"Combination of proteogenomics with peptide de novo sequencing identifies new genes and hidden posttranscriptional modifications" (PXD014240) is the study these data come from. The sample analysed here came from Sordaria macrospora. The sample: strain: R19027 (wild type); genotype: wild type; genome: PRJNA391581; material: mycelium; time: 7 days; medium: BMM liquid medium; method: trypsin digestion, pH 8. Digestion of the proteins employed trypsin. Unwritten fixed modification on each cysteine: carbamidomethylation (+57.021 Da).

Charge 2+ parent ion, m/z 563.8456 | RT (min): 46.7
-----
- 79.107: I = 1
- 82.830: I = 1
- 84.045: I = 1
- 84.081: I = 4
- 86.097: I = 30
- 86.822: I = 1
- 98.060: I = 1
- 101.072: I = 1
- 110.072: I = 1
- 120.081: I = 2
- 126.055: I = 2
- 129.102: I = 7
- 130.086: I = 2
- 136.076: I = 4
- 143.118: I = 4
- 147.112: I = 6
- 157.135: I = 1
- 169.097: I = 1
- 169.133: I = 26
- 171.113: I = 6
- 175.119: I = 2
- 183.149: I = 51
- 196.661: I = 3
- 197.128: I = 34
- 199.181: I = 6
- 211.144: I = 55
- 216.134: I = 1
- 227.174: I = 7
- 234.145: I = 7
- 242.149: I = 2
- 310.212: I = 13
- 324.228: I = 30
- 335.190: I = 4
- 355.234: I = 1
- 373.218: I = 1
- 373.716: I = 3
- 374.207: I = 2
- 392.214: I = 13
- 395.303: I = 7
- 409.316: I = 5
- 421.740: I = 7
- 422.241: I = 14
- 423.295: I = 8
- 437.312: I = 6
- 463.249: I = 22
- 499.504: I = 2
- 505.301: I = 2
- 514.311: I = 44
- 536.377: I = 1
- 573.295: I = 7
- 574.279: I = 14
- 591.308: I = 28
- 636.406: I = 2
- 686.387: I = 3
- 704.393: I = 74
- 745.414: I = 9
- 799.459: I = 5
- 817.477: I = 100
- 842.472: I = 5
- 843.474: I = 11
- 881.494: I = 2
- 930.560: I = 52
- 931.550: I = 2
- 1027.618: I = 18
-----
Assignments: 84.045 imm(Q-17); 84.081 imm(K-17); 86.097 imm(L/I); 101.072 imm(Q); 129.102 y1-18; 130.086 y1-17; 147.112 y1; 169.133 a2; 183.149 int. PL-28; 197.128 b2; 199.181 int. LL-28; 211.144 int. PL; 216.134 y2-18; 227.174 int. LL; 234.145 y2; 242.149 int. LQ; 310.212 b3; 324.228 int. PLL; 335.190 y3; 355.234 int. LLQ; 374.207 y4-18; 392.214 y4; 395.303 a4; 423.295 b4; 437.312 int. PLLL; 463.249 y5; 505.301 y10-18^2; 514.311 y10^2; 536.377 b5; 573.295 y6-18; 574.279 y6-17; 591.308 y6; 636.406 int. PLLLQA; 686.387 y7-18; 704.393 y7; 799.459 y8-18; 817.477 y8; 930.560 y9; 1027.618 y10
ID: VPLLLQAGTSK, confident
Mods: none
Error: +0.8 ppm
Explained intensity: 88%
Bond coverage: 10 of 10
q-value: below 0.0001
Protein: Luciferase-like domain-containing protein (SMACR_08553, A0A8S9A1G6)
Location: 235-245
Measured neutral mass: 1125.677 Da
Residues the ladder does not order: none